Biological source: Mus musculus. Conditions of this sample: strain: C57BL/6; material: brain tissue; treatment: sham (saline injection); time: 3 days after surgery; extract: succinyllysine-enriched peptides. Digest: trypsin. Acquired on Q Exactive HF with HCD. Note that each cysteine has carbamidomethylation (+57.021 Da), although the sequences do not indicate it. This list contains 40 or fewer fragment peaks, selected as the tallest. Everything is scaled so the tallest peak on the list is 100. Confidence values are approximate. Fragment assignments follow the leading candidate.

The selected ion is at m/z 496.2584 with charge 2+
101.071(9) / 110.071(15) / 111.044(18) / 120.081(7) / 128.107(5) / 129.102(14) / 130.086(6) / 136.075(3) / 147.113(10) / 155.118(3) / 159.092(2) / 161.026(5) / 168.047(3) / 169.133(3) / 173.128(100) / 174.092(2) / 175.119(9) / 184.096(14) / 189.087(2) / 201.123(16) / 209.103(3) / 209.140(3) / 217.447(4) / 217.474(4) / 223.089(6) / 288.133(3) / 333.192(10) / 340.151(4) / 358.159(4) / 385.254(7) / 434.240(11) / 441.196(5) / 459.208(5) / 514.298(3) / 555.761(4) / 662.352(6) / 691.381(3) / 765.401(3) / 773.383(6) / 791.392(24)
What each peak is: 173.128 = a2, 791.392 = y5, 201.123 = b2, 129.102 = y1-H2O, 434.240 = y3, 147.113 = y1, 333.192 = y2, 773.383 = y5-H2O, 662.352 = y4, 130.086 = y1-NH3, 441.196 = int EK(+100.02)T-H2O, 459.208 = int EK(+100.02)T, 340.151 = int EK(+100.02)-H2O, 358.159 = int EK(+100.02), 288.133 = int TW, 159.092 = W immonium
Top hit: TVEK(+100.02)TWK
Match probability: 0.99
Explained intensity: 62%
Cleavages seen: 5 of 6
Neutral mass: 990.502 Da
Stretches of unproven order: T1-V2